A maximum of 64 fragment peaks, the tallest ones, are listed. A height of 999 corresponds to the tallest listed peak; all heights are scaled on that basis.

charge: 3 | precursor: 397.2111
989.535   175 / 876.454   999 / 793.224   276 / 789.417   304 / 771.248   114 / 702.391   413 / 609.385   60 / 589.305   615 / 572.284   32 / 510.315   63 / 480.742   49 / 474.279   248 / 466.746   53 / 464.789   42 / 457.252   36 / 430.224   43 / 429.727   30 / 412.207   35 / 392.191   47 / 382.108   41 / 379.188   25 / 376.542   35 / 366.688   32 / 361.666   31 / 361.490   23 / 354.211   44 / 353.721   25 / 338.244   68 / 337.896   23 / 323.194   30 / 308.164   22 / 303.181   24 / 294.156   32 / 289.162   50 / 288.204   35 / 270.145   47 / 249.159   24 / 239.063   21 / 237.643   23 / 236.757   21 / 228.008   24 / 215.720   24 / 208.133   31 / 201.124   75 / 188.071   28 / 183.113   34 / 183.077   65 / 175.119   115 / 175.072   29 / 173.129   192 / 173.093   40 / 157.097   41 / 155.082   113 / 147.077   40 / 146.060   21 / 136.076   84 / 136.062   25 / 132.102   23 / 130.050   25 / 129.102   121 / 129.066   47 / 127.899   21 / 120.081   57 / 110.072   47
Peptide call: EAISSLDGKNR
Certainty: almost certain
Alternative assignments: none in contention
Modified residues: none | Theoretical neutral mass: 1188.6099 Da | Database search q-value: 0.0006 | Organism: Homo sapiens | Residues whose order the peaks leave open: E1-A2, G8-K9
Peak labels:
int SS-28: 147.077
a2: 173.093
int IS-28: 173.129
int SS: 175.072
y1: 175.119
b2-18: 183.077
int IS-18: 183.113
int IS: 201.124
y4^2: 237.643
y2: 289.162
y8-18^2: 429.727
y4-17: 457.252
y4: 474.279
y5-17: 572.284
y5: 589.305
y6: 702.391
y7: 789.417
y8: 876.454
y9: 989.535

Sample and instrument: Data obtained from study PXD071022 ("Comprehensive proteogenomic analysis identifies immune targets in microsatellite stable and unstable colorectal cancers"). organism=Homo sapiens. The sample: material: primary tumor tissue (colon); clinical group: colorectal adenocarcinoma; extract: HLA class I peptides (W6/32 immunoprecipitation). Digestion enzyme: none used. MS used: Orbitrap Ascend.